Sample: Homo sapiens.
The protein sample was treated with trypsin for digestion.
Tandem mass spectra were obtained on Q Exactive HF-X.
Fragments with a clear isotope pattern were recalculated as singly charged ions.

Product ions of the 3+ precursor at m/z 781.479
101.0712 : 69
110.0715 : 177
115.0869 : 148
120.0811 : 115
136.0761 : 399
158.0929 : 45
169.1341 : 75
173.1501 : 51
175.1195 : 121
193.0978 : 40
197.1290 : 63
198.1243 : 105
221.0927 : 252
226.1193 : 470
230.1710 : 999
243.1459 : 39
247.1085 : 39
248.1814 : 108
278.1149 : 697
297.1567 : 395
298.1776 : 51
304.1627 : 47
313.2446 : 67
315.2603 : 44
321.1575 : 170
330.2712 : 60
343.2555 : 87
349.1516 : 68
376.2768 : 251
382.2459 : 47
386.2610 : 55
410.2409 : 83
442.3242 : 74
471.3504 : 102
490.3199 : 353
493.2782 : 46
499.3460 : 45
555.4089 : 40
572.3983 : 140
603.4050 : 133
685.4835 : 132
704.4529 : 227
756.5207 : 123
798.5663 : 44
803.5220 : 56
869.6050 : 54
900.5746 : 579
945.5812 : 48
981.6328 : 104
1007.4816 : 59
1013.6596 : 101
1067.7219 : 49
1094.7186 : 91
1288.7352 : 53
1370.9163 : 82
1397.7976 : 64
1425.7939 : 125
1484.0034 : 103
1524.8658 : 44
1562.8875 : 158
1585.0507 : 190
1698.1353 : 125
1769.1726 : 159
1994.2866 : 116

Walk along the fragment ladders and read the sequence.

With m/z 781.479 and charge 3+, the precursor has a neutral mass of 2341.415 Da.

y fragments, read from the C-terminus, starting with one water and one proton (19.018):
y1 376.2768: +357.2590 = K(+229.16)
y2 490.3199: +114.0431 = N
y3 603.4050: +113.0851 = L/I
y4 704.4529: +101.0479 = T
y5 803.5220: +99.0691 = V
y6 900.5746: +97.0526 = P
y7 1013.6596: +113.0850 = L/I
y8 1370.9163: +357.2567 = K(+229.16)
y9 1484.0034: +113.0871 = L/I
y10 1585.0507: +101.0473 = T
y11 1698.1353: +113.0846 = L/I
y12 1769.1726: +71.0373 = A
y14 1994.2866: +225.1140 = a gap that could be P + Q
Between the last y ion and the whole peptide (MH+): 348.14 = a gap that this step does not resolve

b series read N-terminus first; origin at a proton (1.007):
b2 221.0927: +220.0854 = a gap that could be G + Y
b3 278.1149: +57.0222 = G
b4 349.1516: +71.0367 = A

Together the steps give [220.0854]GA[225.1140]ALTLK(tmt)LPVTLNK(tmt), with each open stretch written as its mass. L stands for leucine or isoleucine, which have the same mass.

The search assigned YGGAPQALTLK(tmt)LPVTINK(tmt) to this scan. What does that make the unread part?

The gap of 220.0854 is YG, calculated 220.085.
The gap of 225.1140 is PQ, calculated 225.111.
Whole peptide: calculated 2341.414 Da, measured 2341.415.

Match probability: 0.99
Explained peaks: Q immonium (101.0712); Y immonium (136.0761); internal PV-CO (169.1341); a2 (193.0978); internal PV (197.1290); internal PQ-CO (198.1243); b2 (221.0927); internal PQ (226.1193); cleaved tag (230.1710); b3 (278.1149); internal APQ (297.1567); internal PVT (298.1776); a4 (321.1575); b4 (349.1516); y1 (376.2768); internal PQAL (410.2409); internal LK(tmt) (471.3504); y2 (490.3199); internal TLK(tmt) (572.3983); y3 (603.4050); internal LTLK(tmt) (685.4835); y4 (704.4529); y5 (803.5220); y6 (900.5746); y7 (1013.6596); y8 (1370.9163); y9 (1484.0034); y10 (1585.0507); y11 (1698.1353); y12 (1769.1726); y14 (1994.2866)